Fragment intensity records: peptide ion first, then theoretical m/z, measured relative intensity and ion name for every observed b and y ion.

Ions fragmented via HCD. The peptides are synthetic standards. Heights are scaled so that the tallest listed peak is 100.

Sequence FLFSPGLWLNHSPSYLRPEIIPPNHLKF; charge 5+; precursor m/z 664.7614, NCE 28
166.086 (I=7)[y1]  261.160 (I=100)[b2]  294.181 (I=24)[y2]  407.265 (I=8)[y3]  408.228 (I=11)[b3]
426.740 (I=48)[y7(2+)]  495.260 (I=7)[b4]  544.324 (I=7)[y4]  641.028 (I=9)[y16(3+)]  658.367 (I=5)[y5]
715.725 (I=4)[y18(3+)]  753.739 (I=5)[y19(3+)]  755.420 (I=19)[y6]  762.419 (I=4)[b7]  787.464 (I=2)[y13(2+)]
791.434 (I=11)[y20(3+)]  823.442 (I=2)[b21(3+)]  852.473 (I=64)[y7]  853.460 (I=45)[y21(3+)]  855.793 (I=2)[b22(3+)]
888.144 (I=8)[b23(3+)]  891.155 (I=8)[y22(3+)]  910.162 (I=24)[y23(3+)]  912.512 (I=5)[y15(2+)]  942.513 (I=65)[y24(3+)]
961.038 (I=56)[y16(2+)]  971.524 (I=9)[y25(3+)]  971.845 (I=19)[b25(3+)]  1004.554 (I=14)[y17(2+)]  1008.528 (I=3)[b17(2+)]
1073.084 (I=4)[y18(2+)]  1130.105 (I=4)[y19(2+)]  1186.647 (I=4)[y20(2+)]

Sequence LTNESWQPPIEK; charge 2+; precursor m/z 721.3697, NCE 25
147.113 (I=4)[y1]  215.139 (I=8)[b2]  276.155 (I=6)[y2]  329.182 (I=3)[b3]  389.239 (I=1)[y3]
458.225 (I=8)[b4]  486.292 (I=6)[y4]  545.257 (I=5)[b5]  557.282 (I=1)[y9(2+)]  583.345 (I=100)[y5]
614.304 (I=6)[y10(2+)]  664.828 (I=4)[y11(2+)]  711.404 (I=13)[y6]  731.336 (I=5)[b6]  859.394 (I=14)[b7]
897.483 (I=18)[y7]  956.447 (I=1)[b8]  984.515 (I=28)[y8]  1113.557 (I=9)[y9]  1166.584 (I=2)[b10]
1227.600 (I=17)[y10]  1295.627 (I=1)[b11]  1328.648 (I=2)[y11]

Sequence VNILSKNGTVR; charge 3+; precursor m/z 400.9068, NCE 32
175.119 (I=73)[y1]  214.119 (I=53)[b2]  274.187 (I=7)[y2]  337.701 (I=27)[y6(2+)]  375.235 (I=10)[y3]
381.217 (I=47)[y7(2+)]  432.257 (I=47)[y4]  437.759 (I=47)[y8(2+)]  494.301 (I=17)[y9(2+)]  546.299 (I=100)[y5]
551.322 (I=9)[y10(2+)]  674.394 (I=24)[y6]  761.426 (I=90)[y7]  874.510 (I=38)[y8]

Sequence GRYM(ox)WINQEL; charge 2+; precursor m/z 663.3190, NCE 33
132.102 (I=35)[y1]  214.130 (I=10)[b2]  261.145 (I=7)[y2]  355.658 (I=16)[b5(2+)]  412.200 (I=7)[b6(2+)]
469.221 (I=11)[b7(2+)]  524.229 (I=47)[b4]  533.250 (I=21)[b8(2+)]  597.772 (I=11)[b9(2+)]  710.308 (I=100)[b5]
823.392 (I=99)[b6]  937.435 (I=75)[b7]  1065.493 (I=36)[b8]  1194.536 (I=6)[b9]

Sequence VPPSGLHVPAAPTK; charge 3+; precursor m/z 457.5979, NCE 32
147.113 (I=14)[y1]  197.128 (I=20)[b2]  248.160 (I=4)[y2]  292.674 (I=33)[y6(2+)]  342.208 (I=2)[y7(2+)]
344.692 (I=15)[b7(2+)]  345.213 (I=46)[y3]  394.227 (I=1)[b8(2+)]  410.737 (I=4)[y8(2+)]  416.250 (I=13)[y4]
438.235 (I=2)[b5]  487.287 (I=7)[y5]  495.790 (I=6)[y10(2+)]  539.306 (I=11)[y11(2+)]  551.319 (I=2)[b6]
562.317 (I=1)[b12(2+)]  584.340 (I=100)[y6]  587.833 (I=66)[y12(2+)]  636.359 (I=20)[y13(2+)]  683.409 (I=13)[y7]
688.378 (I=18)[b7]  820.468 (I=10)[y8]  990.573 (I=2)[y10]  1077.605 (I=3)[y11]

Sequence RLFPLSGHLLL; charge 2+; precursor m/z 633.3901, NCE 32
132.102 (I=1)[y1]  245.186 (I=3)[y2]  270.192 (I=1)[b2]  358.270 (I=1)[y3]  417.261 (I=3)[b3]
454.759 (I=100)[b8(2+)]  495.329 (I=1)[y4]  511.301 (I=47)[b9(2+)]  552.350 (I=1)[y5]  567.843 (I=17)[b10(2+)]
627.398 (I=3)[b5]  639.382 (I=1)[y6]  714.430 (I=3)[b6]  771.451 (I=31)[b7]  849.519 (I=1)[y8]
908.510 (I=19)[b8]  1021.594 (I=3)[b9]

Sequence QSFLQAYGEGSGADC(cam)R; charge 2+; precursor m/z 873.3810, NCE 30
175.119 (I=3)[y1]  216.098 (I=24)[b2]  335.150 (I=88)[y2]  363.166 (I=41)[b3]  450.177 (I=14)[y3]
476.250 (I=18)[b4]  521.214 (I=2)[y4]  578.235 (I=11)[y5]  604.309 (I=3)[b5]  665.267 (I=8)[y6]
675.346 (I=4)[b6]  722.289 (I=46)[y7]  851.331 (I=15)[y8]  908.353 (I=100)[y9]  1071.416 (I=89)[y10]
1142.453 (I=87)[y11]  1270.512 (I=35)[y12]  1383.596 (I=17)[y13]  1530.664 (I=3)[y14]

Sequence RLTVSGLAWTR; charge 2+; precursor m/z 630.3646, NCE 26
175.119 (I=100)[y1]  276.167 (I=10)[y2]  470.309 (I=7)[b4]  703.389 (I=8)[y6]  727.446 (I=23)[b7]
790.421 (I=14)[y7]  798.483 (I=59)[b8]  984.562 (I=33)[b9]  990.537 (I=26)[y9]  1085.610 (I=48)[b10]
1103.621 (I=54)[y10]